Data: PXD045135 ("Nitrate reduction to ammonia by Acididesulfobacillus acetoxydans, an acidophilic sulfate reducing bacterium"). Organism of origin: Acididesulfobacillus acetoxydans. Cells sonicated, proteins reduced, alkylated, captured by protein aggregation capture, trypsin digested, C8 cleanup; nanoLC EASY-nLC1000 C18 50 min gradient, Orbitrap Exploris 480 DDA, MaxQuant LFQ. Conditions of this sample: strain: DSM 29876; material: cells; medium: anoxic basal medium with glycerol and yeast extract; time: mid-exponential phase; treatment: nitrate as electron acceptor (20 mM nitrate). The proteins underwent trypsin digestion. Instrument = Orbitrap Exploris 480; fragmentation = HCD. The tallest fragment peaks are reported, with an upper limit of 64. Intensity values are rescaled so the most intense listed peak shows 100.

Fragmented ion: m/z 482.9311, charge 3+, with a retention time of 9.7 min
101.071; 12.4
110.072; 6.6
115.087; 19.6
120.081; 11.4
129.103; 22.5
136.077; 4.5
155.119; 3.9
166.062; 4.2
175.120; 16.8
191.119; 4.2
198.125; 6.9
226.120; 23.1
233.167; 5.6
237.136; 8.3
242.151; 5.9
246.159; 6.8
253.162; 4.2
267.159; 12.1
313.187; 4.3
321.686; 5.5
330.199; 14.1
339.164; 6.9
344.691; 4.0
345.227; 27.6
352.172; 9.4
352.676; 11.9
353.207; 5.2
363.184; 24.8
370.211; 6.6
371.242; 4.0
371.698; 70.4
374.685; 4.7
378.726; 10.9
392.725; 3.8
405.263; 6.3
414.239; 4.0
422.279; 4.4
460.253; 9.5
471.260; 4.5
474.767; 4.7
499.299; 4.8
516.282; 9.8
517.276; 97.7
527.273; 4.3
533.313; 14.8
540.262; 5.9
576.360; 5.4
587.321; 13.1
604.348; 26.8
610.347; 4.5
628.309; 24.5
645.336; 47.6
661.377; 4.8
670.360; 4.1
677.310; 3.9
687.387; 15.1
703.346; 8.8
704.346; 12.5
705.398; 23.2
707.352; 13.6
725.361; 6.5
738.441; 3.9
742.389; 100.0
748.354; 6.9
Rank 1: KYLQATPQGDVAR
Confidence in the match: confident
Modified residues: none | Elemental formula: C63H103N19O20 | Calculated mass: 1445.7627 Da | Error: +6.1 ppm | Explained intensity: 69% | Backbone bonds with an ion: 9 of 12 | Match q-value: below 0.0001 | From protein: Bacterial extracellular solute-binding protein (DEACI_0178, A0A8S0WDU3) | Location: 368-380 | Species: Acididesulfobacillus acetoxydans | Order not shown by the fragments: K1-Q4
Annotation:
- 101.071: immonium Q
- 136.077: immonium Y
- 175.120: y1
- 198.125: int. PQ-CO
- 226.120: int. PQ
- 242.151: int. LQ
- 246.159: y2
- 267.159: b4(2+)
- 313.187: int. LQA
- 344.691: b6-NH3(2+)
- 345.227: y3
- 363.184: y7-NH3(2+)
- 371.698: y7(2+)
- 392.725: b7-H2O(2+)
- 414.239: int. LQAT
- 460.253: y4
- 516.282: b4-NH3
- 517.276: y5
- 533.313: b4
- 587.321: b5-NH3
- 604.348: b5
- 628.309: y6-NH3
- 645.336: y6
- 687.387: b6-H2O
- 705.398: b6
- 725.361: y7-NH3
- 742.389: y7